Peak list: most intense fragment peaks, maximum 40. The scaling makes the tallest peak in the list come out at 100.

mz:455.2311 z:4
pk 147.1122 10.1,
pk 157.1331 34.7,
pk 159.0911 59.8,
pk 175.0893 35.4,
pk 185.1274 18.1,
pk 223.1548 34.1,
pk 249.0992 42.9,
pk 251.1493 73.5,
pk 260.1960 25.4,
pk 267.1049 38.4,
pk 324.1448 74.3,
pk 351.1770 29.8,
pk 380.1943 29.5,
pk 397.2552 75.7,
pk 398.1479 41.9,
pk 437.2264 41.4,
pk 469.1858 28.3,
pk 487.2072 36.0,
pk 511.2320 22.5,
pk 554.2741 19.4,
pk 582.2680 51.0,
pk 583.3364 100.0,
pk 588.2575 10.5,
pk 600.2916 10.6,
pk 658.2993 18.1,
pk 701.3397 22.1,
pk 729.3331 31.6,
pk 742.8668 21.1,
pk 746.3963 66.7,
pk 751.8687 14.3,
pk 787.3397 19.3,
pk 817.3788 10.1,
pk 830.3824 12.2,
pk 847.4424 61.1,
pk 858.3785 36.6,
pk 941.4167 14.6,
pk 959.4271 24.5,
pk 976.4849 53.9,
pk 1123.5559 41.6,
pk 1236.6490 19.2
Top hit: IAMEHLFETYWHLK
How sure: near certain
Modified residues: none; Calculated mass: 1816.8971 Da; Error: -1.0 ppm; Intensity explained: 75%; Bond coverage: 11 of 13; Neutral mass: 1816.895 Da; Specificity: one end was not made by the enzyme
Explained peaks: y1 147.1122; y2 260.1960; y3 397.2552; y4 583.3364; y5 746.3963; y6 847.4424; y7 976.4849; y8 1123.5559; y11++ 751.8687; b2 185.1274; b5 582.2680; y11-H2O++ 742.8668; a2 157.1331; a5 554.2741; internal-HL-CO 223.1548; internal-HL 251.1493; internal-WH 324.1448; internal-EHL 380.1943; internal-MEH 398.1479; internal-WHL 437.2264; internal-AMEH 469.1858; internal-YWH 487.2072; internal-MEHL 511.2320; internal-TYWH 588.2575; internal-YWHL 600.2916; Imm-W 159.0911

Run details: The sample material stems from Arabidopsis thaliana. Digested with trypsin.